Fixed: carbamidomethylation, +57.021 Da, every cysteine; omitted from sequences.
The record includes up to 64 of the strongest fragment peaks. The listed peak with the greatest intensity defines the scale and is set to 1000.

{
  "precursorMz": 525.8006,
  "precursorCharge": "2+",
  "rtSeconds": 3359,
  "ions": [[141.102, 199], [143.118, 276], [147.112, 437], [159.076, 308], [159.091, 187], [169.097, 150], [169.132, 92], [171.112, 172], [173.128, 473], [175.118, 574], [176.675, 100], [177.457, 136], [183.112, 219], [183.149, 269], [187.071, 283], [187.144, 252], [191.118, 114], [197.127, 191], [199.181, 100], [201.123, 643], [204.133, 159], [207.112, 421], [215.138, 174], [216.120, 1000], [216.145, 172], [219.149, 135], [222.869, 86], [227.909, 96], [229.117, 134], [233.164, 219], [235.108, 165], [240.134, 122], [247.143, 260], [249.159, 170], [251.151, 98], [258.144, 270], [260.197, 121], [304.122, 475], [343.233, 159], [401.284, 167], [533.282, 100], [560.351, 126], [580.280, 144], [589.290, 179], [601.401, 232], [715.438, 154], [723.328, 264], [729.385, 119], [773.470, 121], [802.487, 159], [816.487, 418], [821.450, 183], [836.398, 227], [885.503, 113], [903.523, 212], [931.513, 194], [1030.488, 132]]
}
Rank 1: FSTNSLLLR
Estimated confidence: almost certain
Other possibilities: none
Modified residues: none
Bonds covered: 6 of 8
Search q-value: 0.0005
Labelled peaks: 175.118: y(1) | 207.112: a(2) | 816.487: y(7) | 601.401: y(5) | 903.523: y(8) | 401.284: y(3) | 235.108: b(2) | 715.438: y(6) | 885.503: y(8)-H2O

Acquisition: Source organism: Bos taurus. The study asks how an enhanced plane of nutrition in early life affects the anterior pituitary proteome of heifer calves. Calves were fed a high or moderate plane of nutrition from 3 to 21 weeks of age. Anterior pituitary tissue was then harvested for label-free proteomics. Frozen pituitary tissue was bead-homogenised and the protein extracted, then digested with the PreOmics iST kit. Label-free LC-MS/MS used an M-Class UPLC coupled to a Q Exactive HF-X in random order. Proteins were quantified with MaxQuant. Sample conditions: material: anterior pituitary; time: 21 weeks of age. The digest was prepared with trypsin. The data were collected using HCD fragmentation.